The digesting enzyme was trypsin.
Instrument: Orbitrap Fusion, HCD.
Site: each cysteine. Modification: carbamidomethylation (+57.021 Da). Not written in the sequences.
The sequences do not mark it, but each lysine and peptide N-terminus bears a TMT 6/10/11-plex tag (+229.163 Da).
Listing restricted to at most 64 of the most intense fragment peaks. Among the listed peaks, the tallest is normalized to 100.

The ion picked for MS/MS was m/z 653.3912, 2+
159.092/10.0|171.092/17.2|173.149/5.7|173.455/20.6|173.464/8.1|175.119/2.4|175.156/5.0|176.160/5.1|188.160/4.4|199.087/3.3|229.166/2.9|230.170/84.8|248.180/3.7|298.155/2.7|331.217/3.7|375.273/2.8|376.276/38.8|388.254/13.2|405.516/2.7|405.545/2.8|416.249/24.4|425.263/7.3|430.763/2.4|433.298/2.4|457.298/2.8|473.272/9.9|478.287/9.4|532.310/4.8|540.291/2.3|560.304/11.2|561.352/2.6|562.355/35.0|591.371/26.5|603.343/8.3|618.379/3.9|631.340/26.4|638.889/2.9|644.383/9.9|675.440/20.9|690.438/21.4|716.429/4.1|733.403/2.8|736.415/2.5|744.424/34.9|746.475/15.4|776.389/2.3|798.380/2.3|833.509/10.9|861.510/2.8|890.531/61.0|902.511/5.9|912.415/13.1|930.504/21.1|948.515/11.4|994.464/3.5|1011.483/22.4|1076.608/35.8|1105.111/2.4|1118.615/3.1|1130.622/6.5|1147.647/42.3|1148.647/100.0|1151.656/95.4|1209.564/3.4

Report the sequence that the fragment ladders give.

In neutral form, the 2+ precursor at m/z 653.3912 has a mass of 1304.768 Da.

y series, read from the C-terminus, beginning at water plus a proton (19.018):
y1 376.276: +357.258 = K(+229.16)
y2 562.355: +186.079 = W
y3 675.440: +113.085 = L/I
y4 746.475: +71.035 = A
y5 833.509: +87.034 = S
y6 890.531: +57.022 = G
From the last y ion to the whole peptide (MH+): 415.24 = W with the terminal +229.16

The b ions, taken from the N-terminus, build up from a proton (1.007):
b1 416.249: +415.242 = W with the terminal +229.16
b2 473.272: +57.023 = G
b3 560.304: +87.032 = S
b4 631.340: +71.036 = A
b5 744.424: +113.084 = L/I
b6 930.504: +186.080 = W
Spacing between the final b ion and MH+ minus water: 357.26 = K(+229.16)

The spectrum is assigned to WGSALWK, calculated mass 1304.765 Da. These steps cannot tell L from I.

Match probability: 0.99
Annotation: 159.092 is imm(W), 230.170 is intact tag, 376.276 is y1+, 388.254 is a1+, 416.249 is b1+, 473.272 is b2+, 532.310 is a3+, 560.304 is b3+, 562.355 is y2+, 603.343 is a4+, 631.340 is b4+, 644.383 is precursor-H2O++, 675.440 is y3+, 716.429 is a5+, 744.424 is b5+, 746.475 is y4+, 833.509 is y5+, 890.531 is y6+, 902.511 is a6+, 930.504 is b6+